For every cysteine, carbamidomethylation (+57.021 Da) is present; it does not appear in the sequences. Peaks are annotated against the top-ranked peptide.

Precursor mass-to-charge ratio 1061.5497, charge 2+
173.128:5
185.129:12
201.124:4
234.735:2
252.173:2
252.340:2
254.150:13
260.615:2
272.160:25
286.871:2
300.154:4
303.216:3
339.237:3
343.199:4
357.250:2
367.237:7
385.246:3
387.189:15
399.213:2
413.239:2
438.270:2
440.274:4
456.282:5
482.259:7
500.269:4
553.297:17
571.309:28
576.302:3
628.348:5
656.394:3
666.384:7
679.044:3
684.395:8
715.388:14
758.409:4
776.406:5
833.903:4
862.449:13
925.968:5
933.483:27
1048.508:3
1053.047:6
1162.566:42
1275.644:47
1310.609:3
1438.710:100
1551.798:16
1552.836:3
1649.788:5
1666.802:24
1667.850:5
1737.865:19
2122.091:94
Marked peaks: 303.22 y2, 440.27 y3, 628.35 y5, 715.39 y6, 862.45 y7, 933.48 y8, 1048.51 y9, 1162.57 y10, 1275.64 y11, 1438.71 y12, 1551.80 y13, 776.41 y13²⁺, 1666.80 y14, 833.90 y14²⁺, 1737.87 y15, 925.97 y16²⁺, 185.13 b2, 272.16 b3, 385.25 b4, 456.28 b5, 571.31 b6, 684.40 b7, 1649.79 y14-NH3, 254.15 b3-H2O, 367.24 b4-H2O, 438.27 b5-H2O, 553.30 b6-H2O, 666.38 b7-H2O, 357.25 a4, 656.39 a7, 1053.05 precursor-NH3²⁺, 2122.09 precursor, 173.13 internal-SL-CO, 201.12 internal-SL, 300.15 internal-LAD, 343.20 internal-ASLA, 387.19 internal-SLAD, 413.24 internal-LADI
Ranking:
#1 LASLADIYINDAFSTSHRK 99%
Mods: none; Elemental formula: C94H148N26O30; Precursor mass error: -0.3 ppm; Cleavages seen: 15 of 18; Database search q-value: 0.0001; Precursor neutral mass: 2121.085 Da; Order not shown by the fragments: L1-A2, T15-S16, R18-K19

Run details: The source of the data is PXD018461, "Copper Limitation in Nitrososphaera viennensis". Sample species: Nitrososphaera viennensis EN76. Enzyme used for proteolysis: trypsin. Instrument: Q Exactive Plus. Where isotope peaks gave a fragment's charge, it was converted to its singly charged m/z.